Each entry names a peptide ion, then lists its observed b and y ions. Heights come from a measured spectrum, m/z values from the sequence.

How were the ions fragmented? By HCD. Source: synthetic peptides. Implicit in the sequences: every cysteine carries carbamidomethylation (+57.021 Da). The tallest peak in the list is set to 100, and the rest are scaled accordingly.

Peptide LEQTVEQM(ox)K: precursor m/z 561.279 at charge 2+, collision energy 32
BEGIN PEAKS
1. (147.113, 18) = y1
2. (243.134, 100) = b2
3. (294.148, 36) = y2
4. (371.193, 22) = b3
5. (422.207, 42) = y3
6. (440.216, 20) = y7(2+)
7. (472.240, 13) = b4
8. (551.249, 76) = y4
9. (650.318, 51) = y5
10. (751.365, 80) = y6
11. (879.424, 69) = y7
12. (1008.467, 27) = y8
END PEAKS

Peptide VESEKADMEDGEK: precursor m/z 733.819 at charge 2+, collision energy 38
BEGIN PEAKS
1. (147.113, 58) = y1
2. (229.118, 75) = b2
3. (316.150, 22) = b3
4. (333.177, 73) = y3
5. (448.204, 32) = y4
6. (511.727, 23) = y9(2+)
7. (577.246, 15) = y5
8. (619.764, 13) = y11(2+)
9. (684.285, 11) = y12(2+)
10. (708.287, 47) = y6
11. (823.314, 41) = y7
12. (894.351, 100) = y8
13. (1022.446, 39) = y9
14. (1238.521, 35) = y11
END PEAKS

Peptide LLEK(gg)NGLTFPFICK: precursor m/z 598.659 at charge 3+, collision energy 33
BEGIN PEAKS
1. (147.113, 3) = y1
2. (227.175, 17) = b2
3. (307.143, 36) = y2
4. (332.678, 32) = y5(2+)
5. (356.218, 2) = b3
6. (406.212, 5) = y6(2+)
7. (420.228, 19) = y3
8. (492.280, 2) = b8(2+)
9. (567.296, 17) = y4
10. (598.356, 3) = b4
11. (664.349, 100) = y5
12. (712.399, 3) = b5
13. (719.879, 1) = y11(2+)
14. (769.420, 5) = b6
15. (784.401, 1) = y12(2+)
16. (811.417, 21) = y6
17. (882.504, 4) = b7
18. (912.465, 22) = y7
19. (983.552, 5) = b8
20. (1025.549, 2) = y8
21. (1082.570, 3) = y9
22. (1130.620, 2) = b9
23. (1196.613, 3) = y10
END PEAKS

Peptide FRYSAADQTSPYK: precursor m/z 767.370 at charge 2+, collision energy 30
BEGIN PEAKS
1. (147.113, 22) = y1
2. (310.176, 11) = y2
3. (407.229, 100) = y3
4. (494.261, 22) = y4
5. (723.367, 22) = y6
6. (811.373, 56) = b7
7. (939.432, 11) = b8
8. (1040.480, 22) = b9
9. (1127.512, 67) = b10
10. (1230.564, 11) = y11
11. (1387.628, 11) = b12
END PEAKS

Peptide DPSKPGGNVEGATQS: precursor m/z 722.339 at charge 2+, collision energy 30
BEGIN PEAKS
1. (106.050, 9) = y1
2. (213.087, 53) = b2
3. (234.108, 100) = y2
4. (300.119, 86) = b3
5. (335.156, 70) = y3
6. (426.714, 12) = b9(2+)
7. (428.214, 65) = b4
8. (463.215, 13) = y5
9. (491.235, 29) = b10(2+)
10. (519.746, 59) = b11(2+)
11. (555.265, 39) = b12(2+)
12. (592.257, 13) = y6
13. (605.789, 30) = b13(2+)
14. (639.310, 9) = b7
15. (664.826, 11) = y14(2+)
16. (669.818, 13) = b14(2+)
17. (753.353, 24) = b8
18. (852.421, 48) = b9
19. (981.464, 81) = b10
20. (1016.464, 60) = y11
21. (1038.485, 33) = b11
22. (1109.522, 93) = b12
23. (1210.570, 45) = b13
24. (1231.591, 9) = y13
END PEAKS

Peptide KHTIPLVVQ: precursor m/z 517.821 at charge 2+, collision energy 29
BEGIN PEAKS
1. (147.076, 100) = y1
2. (246.145, 49) = y2
3. (266.161, 5) = b2
4. (345.213, 2) = y3
5. (345.719, 2) = b6(2+)
6. (367.209, 3) = b3
7. (395.253, 13) = b7(2+)
8. (444.787, 5) = b8(2+)
9. (480.293, 13) = b4
10. (555.350, 15) = y5
11. (668.434, 1) = y6
12. (690.430, 8) = b6
13. (789.498, 42) = b7
14. (888.567, 26) = b8
END PEAKS